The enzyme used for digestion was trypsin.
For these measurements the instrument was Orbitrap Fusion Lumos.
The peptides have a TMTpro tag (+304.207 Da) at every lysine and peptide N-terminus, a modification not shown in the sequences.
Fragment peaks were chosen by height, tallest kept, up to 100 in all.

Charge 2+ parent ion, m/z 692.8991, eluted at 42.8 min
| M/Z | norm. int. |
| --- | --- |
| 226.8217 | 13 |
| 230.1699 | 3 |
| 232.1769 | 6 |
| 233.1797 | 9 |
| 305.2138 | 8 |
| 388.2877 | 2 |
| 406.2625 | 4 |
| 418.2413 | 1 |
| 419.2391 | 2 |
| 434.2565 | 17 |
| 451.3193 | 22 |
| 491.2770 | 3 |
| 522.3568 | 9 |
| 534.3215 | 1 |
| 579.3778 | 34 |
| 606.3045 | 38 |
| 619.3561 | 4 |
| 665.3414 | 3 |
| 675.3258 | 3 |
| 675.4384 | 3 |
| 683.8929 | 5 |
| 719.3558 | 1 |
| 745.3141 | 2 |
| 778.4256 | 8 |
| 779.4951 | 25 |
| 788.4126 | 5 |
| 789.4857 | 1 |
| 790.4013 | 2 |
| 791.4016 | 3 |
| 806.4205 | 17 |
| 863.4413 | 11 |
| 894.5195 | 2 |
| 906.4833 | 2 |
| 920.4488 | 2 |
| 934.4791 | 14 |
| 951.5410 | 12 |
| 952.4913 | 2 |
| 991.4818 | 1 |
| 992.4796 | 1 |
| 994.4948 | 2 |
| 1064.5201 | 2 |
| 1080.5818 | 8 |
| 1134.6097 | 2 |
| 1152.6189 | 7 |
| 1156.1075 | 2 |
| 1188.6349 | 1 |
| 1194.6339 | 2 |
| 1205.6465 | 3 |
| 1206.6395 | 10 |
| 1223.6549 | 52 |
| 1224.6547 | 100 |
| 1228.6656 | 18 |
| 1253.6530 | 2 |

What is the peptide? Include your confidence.
EGDSIGAK
Assignment confidence: near certain, 99%

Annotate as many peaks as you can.
606.3045 b3
579.3778 y3
779.4951 y5
451.3193 y1
806.4205 b5
434.2565 b1
934.4791 b7
951.5410 y7
863.4413 b6
522.3568 y2
305.2138 whole tag
778.4256 a5
788.4126 b5-H2O
683.8929 parent-H2O^2+
406.2625 a1
675.4384 y4-NH3
675.3258 b4-H2O
491.2770 b2
906.4833 a7
894.5195 y6

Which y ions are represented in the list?
y1, y2, y3, y5, y6 and y7.

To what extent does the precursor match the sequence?
From the calculated m/z, 692.9000, an error of -1.3 ppm follows.